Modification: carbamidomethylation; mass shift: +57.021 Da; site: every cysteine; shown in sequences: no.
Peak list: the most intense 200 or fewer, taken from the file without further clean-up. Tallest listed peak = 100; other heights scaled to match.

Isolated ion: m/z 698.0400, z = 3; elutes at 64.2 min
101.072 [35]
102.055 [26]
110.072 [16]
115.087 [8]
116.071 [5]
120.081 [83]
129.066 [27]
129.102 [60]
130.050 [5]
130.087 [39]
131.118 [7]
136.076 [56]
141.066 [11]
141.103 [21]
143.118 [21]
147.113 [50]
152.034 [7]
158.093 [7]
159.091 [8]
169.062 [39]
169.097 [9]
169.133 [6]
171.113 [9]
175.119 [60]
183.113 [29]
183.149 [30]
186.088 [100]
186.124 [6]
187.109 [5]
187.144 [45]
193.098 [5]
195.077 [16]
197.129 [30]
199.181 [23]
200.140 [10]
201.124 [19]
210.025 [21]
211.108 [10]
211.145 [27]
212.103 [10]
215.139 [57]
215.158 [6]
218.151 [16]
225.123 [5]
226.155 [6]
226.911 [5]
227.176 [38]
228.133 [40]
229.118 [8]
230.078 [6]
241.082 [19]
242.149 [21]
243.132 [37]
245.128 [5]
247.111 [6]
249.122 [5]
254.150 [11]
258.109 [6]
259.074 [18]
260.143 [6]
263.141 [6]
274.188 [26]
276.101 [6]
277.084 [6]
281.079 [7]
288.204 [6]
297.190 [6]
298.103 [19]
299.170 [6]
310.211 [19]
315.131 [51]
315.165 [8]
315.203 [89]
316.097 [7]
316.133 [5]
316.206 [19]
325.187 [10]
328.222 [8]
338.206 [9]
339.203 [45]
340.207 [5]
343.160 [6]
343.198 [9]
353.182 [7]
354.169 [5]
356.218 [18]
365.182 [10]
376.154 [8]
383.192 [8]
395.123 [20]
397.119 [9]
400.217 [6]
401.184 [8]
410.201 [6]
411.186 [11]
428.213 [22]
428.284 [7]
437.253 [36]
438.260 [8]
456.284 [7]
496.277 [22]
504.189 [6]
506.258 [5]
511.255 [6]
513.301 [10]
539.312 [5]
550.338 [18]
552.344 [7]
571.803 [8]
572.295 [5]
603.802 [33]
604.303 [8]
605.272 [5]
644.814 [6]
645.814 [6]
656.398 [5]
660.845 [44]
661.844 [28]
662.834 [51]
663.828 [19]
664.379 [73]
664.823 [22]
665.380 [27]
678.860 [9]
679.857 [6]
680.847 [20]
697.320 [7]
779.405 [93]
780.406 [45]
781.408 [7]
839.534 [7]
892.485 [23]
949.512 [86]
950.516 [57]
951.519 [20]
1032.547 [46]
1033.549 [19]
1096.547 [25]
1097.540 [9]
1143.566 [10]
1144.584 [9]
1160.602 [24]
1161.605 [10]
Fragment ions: 101.07 imm(Q); 102.06 imm(E); 136.08 imm(Y); 158.09 a2; 169.06 b2-NH3; 175.12 y1; 186.09 b2; 274.19 y2; 298.10 b3-NH3; 310.21 int(LLT-H2O); 315.13 b3; 325.19 int(TIQ-H2O); 328.22 int(LLT); 338.21 int(ELL-H2O); 343.16 int(IDN); 343.20 int(TIQ); 356.22 int(ELL); 400.22 a4; 410.20 b4-H2O; 411.19 b4-NH3; 428.21 b4; 437.25 y3; 438.26 y3 iso1; 456.28 int(LTIQ); 550.34 y4; 603.80 y10-H2O 2+; 604.30 y10-H2O 2+ iso1; 664.38 y5; 665.38 y5 iso1; 779.41 y6; 780.41 y6 iso1; 781.41 y6 iso2; 892.49 y7; 949.51 y8; 950.52 y8 iso1; 951.52 y8 iso2; 1032.55 y9-CH4SO; 1033.55 y9-CH4SO iso1; 1096.55 y9; 1097.54 y9 iso1; 1160.60 y10-CH4SO; 1161.61 y10-CH4SO iso1
Best match: GQELLLTIQM(ox)GIDNLYVR (99%)
Formula: C92H154N24O29S | Calculated mass: 2091.1034 Da | Mass error: -2.5 ppm | Explained intensity: 43% | From protein: Coiled-coil domain-containing protein 183 (CCDC183, Q5T5S1) | Position in protein: 399-416 | Protein's organism: Homo sapiens | Precursor neutral mass: 2091.098 Da | Order not fixed by the main ion series: G1-Q2, L5-Q9

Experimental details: The material is from Homo sapiens. Recorded for this sample: material: ejaculated spermatozoa. The protease used was trypsin. Fragment ions were generated by HCD.